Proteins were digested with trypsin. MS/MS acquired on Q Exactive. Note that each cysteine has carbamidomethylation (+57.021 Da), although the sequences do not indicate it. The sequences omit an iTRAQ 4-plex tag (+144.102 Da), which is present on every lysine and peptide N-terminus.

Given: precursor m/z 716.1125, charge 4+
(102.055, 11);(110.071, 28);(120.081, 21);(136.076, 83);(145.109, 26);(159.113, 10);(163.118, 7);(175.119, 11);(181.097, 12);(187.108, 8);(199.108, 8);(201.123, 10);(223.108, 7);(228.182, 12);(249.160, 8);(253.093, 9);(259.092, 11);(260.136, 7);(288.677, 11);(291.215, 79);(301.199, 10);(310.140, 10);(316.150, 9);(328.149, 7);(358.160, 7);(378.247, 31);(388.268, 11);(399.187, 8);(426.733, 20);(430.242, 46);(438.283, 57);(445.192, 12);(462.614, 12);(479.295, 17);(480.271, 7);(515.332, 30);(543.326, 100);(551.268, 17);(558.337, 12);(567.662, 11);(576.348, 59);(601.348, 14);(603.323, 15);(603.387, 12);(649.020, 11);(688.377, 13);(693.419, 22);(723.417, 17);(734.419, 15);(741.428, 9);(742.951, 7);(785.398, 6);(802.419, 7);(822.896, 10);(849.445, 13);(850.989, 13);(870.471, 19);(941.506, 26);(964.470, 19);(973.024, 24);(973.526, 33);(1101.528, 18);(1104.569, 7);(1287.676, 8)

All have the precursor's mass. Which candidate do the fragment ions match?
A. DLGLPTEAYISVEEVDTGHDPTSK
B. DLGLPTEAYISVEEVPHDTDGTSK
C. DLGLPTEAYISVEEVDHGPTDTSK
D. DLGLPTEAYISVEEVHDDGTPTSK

It is D, DLGLPTEAYISVEEVHDDGTPTSK.

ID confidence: 99%
Interpreted peaks: y1 (291.215); y2 (378.247); y3 (479.295); y4 (576.348); y4²⁺ (288.677); y6 (734.419); y7 (849.445); y8 (964.470); y9 (1101.528); y9²⁺ (551.268); y14²⁺ (822.896); b1 (260.136); b3 (430.242); b4 (543.326); b6 (741.428); b7 (870.471); b8 (941.506); b9 (1104.569); y4-H2O (558.337); b6-H2O (723.417); a4 (515.332); int. SV-CO (159.113); int. PT-H2O (181.097); int. SV (187.108); int. PT (199.108); int. IS (201.123); int. HD (253.093); int. EE (259.092); int. PTE-H2O (310.140); int. SVE (316.150); int. PTE (328.149); int. VEE (358.160); int. PTEA (399.187); int. SVEE (445.192); imm E (102.055); imm H (110.071); imm Y (136.076); cleaved tag (145.109)